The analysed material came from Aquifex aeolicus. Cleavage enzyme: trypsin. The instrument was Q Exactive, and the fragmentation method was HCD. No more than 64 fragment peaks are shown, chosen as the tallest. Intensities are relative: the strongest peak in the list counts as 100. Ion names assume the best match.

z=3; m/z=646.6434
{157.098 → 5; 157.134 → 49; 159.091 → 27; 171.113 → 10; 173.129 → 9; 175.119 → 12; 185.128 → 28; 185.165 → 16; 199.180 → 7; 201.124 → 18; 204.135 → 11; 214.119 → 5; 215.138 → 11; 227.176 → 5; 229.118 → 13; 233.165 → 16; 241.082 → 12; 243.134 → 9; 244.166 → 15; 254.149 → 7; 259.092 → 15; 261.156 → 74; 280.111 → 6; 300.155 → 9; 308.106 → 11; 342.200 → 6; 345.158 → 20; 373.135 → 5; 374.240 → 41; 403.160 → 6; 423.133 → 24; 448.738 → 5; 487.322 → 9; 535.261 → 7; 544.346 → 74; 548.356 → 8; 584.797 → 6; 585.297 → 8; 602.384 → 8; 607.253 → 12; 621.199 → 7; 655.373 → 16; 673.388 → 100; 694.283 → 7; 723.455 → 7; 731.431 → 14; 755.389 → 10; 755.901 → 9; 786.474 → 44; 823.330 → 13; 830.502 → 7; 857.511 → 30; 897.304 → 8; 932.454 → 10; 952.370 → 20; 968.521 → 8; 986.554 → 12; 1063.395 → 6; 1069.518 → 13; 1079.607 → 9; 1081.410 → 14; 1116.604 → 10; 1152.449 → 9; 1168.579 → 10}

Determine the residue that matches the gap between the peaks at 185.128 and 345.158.
Here the gap is 160.030, a match for cysteine (C) with carbamidomethylation with its residue mass of 160.031.

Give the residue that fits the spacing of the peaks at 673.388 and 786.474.
For a gap of 113.086, the match is leucine or isoleucine (L/I), with residue mass 113.084.

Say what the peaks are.
y(2) 204.135
y(3) 261.156
y(4) 374.240
y(5) 487.322
y(5)²⁺ 244.166
y(6) 544.346
y(7) 673.388
y(8) 786.474
y(9) 857.511
y(10) 986.554
b(2) 185.128
b(3) 345.158
b(5) 607.253
b(6) 694.283
b(7) 823.330
b(8) 952.370
b(9) 1081.410
b(10) 1152.449
y(7)-H2O 655.373
b(9)-H2O 1063.395
a(2) 157.134
internal GI 171.113
internal IL-CO 199.180
internal IE-CO 215.138
internal IL 227.176
internal EE-H2O 241.082
internal IE 243.134
internal EE 259.092
internal C[+57.0215]F-CO 280.111
internal IEG 300.155
internal C[+57.0215]F 308.106
internal C[+57.0215]FD 423.133

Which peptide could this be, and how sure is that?
AIC[+57.0215]FDSEEEAIEGILGGK
Match confidence: very strong
Alternatives: none